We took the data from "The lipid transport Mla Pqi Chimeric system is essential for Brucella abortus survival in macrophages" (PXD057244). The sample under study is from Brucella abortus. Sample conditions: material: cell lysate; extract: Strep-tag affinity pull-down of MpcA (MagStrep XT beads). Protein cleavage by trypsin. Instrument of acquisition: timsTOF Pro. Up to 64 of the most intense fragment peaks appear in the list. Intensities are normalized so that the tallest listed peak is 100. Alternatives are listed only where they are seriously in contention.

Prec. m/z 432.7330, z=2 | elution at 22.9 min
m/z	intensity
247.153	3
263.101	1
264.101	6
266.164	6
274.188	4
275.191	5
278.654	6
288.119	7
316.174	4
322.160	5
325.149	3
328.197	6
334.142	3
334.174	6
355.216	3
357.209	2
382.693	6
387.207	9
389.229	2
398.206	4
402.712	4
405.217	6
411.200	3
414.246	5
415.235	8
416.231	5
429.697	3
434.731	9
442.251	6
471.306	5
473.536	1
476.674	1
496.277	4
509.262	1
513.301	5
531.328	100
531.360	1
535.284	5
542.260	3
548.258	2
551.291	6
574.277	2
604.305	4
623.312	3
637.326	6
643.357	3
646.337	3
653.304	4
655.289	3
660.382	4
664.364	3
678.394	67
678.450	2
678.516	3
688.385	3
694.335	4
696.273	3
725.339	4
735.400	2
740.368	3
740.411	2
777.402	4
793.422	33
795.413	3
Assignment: ADFVSAVR
Confidence in the match: 0.90
Modified residues: none
Mass error: +1.5 ppm
Matched intensity: 55%
Cleavages seen: 4 of 7
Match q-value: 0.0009
Protein's organism: Brucella abortus
Peak labels: y5 531.328, y6 678.394, y7 793.422, y4-NH3 415.235, y5++ 266.164, y3-NH3 328.197, internal FVSA 405.217, y4-H2O 414.246, y6-H2O 660.382, y2 274.188, b3 334.142, internal DF 263.101